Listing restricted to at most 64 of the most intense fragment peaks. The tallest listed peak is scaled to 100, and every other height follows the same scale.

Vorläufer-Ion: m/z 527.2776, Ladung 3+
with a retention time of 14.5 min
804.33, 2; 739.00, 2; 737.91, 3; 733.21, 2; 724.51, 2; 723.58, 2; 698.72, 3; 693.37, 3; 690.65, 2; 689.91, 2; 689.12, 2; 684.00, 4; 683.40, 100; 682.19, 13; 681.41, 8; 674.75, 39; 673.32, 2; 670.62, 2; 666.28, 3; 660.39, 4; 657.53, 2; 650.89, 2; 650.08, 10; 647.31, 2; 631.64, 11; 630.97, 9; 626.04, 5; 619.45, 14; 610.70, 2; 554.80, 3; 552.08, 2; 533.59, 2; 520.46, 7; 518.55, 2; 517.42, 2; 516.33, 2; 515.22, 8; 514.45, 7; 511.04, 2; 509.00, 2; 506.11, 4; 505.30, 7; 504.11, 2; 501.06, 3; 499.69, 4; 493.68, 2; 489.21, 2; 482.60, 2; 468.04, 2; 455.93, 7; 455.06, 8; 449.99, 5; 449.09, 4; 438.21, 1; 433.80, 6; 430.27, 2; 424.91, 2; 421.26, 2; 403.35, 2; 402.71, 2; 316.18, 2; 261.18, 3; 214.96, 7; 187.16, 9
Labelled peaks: 261.18 -> y2 +NK, 554.80 -> y10²⁺, 619.45 -> y11²⁺ +E, 683.40 -> y12²⁺ +Q, 660.39 -> b12²⁺, 455.06 -> b4-NH3, 187.16 -> a2
Ranking:
#1 TIQETTTTSIKDNK (0.98)
Error: +0.6 ppm | Intensity explained: 37% | Bond coverage: 4 of 13 | Stretches of unproven order: T1-I2, T5-D12, N13-K14

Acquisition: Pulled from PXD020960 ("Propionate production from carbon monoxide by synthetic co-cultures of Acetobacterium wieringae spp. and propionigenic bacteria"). Species in the dataset: Acetobacterium wieringae and Anaerotignum neopropionicum DSM 3847. The study asks how a synthetic co-culture of the carboxydotrophic acetogen Acetobacterium wieringae strain JM and the propionigenic Anaerotignum neopropionicum converts carbon monoxide into propionate. Co-cultures grown on CO with acetate were sampled for proteomics at the acetogenic phase (day 4) and at later propionigenic phases (days 11 and 15); gel lanes were cut into slices and measured separately. Experimental condition: strain: Acetobacterium wieringae strain JM + Anaerotignum neopropionicum DSM 3847; material: cell pellet; treatment: carbon monoxide with 20 mM acetate; medium: basal medium with 1 mM formate, 0.1 g/L yeast extract, 20 mM acetate, CO/N2/CO2 (50:30:20) headspace; time: day 15; extract: SDS lysate, in-gel trypsin digest; fraction: gel slice 1. Proteolysis: trypsin. MS/MS on LTQ Orbitrap, fragmentation by CID. The fragment scans are low resolution (about ±0.5 m/z).